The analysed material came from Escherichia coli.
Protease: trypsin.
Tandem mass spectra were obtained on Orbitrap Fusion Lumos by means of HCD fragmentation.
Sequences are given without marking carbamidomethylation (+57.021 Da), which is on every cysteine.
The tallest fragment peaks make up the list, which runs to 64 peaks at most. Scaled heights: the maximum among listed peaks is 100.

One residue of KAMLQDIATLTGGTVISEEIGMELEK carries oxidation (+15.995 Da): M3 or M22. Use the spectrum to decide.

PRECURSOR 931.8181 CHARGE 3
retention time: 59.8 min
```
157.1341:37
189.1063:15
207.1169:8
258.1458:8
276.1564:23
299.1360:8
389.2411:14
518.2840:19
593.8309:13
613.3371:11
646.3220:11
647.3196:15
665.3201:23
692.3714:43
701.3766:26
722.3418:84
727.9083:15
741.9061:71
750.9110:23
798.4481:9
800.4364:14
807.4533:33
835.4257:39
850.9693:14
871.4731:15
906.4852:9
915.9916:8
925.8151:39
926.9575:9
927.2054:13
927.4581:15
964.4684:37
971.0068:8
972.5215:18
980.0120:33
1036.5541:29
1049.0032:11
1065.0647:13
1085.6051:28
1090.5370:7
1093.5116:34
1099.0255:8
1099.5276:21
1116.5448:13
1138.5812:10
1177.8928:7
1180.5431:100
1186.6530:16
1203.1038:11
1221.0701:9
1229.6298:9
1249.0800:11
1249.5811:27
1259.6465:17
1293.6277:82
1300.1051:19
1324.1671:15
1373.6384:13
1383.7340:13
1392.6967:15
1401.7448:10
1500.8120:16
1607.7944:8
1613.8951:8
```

The peptide is KAMLQDIATLTGGTVISEEIGM(+15.99)ELEK; the site is M22. y6 at 722.3418, y10 at 1180.5431 and y11 at 1293.6277: consistent with M22, not with M3.

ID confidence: 99%
Ions assigned:
276.16 y2
389.24 y3
518.28 y4
665.32 y5
722.34 y6
835.43 y7
964.47 y8
1093.51 y9
1180.54 y10
1293.63 y11
647.32 y11++
1392.70 y12
1607.79 y15
800.44 b7
871.47 b8
972.52 b9
1085.61 b10
1186.65 b11
593.83 b11++
1401.74 b14
701.38 b14++
1500.81 b15
750.91 b15++
1613.90 b16
807.45 b16++
850.97 b17++
980.01 b19++
1036.55 b20++
1065.06 b21++
1138.58 b22++
1203.10 b23++
1259.65 b24++
1324.17 b25++
258.15 y2-H2O
1116.54 y10-CH4SO
1229.63 y11-CH4SO
613.34 b12-H2O++
1383.73 b14-H2O
692.37 b14-H2O++
741.91 b15-H2O++
798.45 b16-H2O++
906.49 b18-H2O++
971.01 b19-H2O++
925.82 prec-H2O+++